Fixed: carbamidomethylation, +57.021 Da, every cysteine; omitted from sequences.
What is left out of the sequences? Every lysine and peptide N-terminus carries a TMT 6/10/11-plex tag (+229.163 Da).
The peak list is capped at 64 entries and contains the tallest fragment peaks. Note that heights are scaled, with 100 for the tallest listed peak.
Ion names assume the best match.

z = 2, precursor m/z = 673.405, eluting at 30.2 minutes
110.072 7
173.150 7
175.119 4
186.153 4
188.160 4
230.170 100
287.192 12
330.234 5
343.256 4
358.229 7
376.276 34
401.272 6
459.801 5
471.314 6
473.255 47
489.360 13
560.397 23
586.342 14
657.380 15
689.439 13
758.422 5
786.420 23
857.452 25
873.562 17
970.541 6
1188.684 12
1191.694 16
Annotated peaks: 376.276 = y1 +K, 489.360 = y2 +I, 560.397 = y3 +A, 689.439 = y4 +E, 873.562 = y6 +LA, 287.192 = b1 +G, 358.229 = b2 +A, 473.255 = b3 +D, 586.342 = b4 +L, 657.380 = b5 +A, 786.420 = b6 +E, 857.452 = b7 +A, 970.541 = b8 +I, 330.234 = a2, 758.422 = a6, 230.170 = whole tag
Putative peptide: GADLAEAIK - 0.99
Modifications: only the fixed ones | Molecular formula: C54[13C]8H106N12[15N]2O18 | Matched intensity: 83% | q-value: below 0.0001 | Protein: Uncharacterized protein col6a3 isoform X1 (col6a3, A0AC58GGD6) | Residues: 12087-12095 | Protein's organism: Danio rerio | Stretches of unproven order: none

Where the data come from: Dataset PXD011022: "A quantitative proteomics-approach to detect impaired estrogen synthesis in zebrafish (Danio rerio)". This sample is of Danio rerio origin. Recorded for this sample: material: testis; time: 21 days exposure. Proteolytic enzyme: trypsin. Mass spectrometer used: Q Exactive.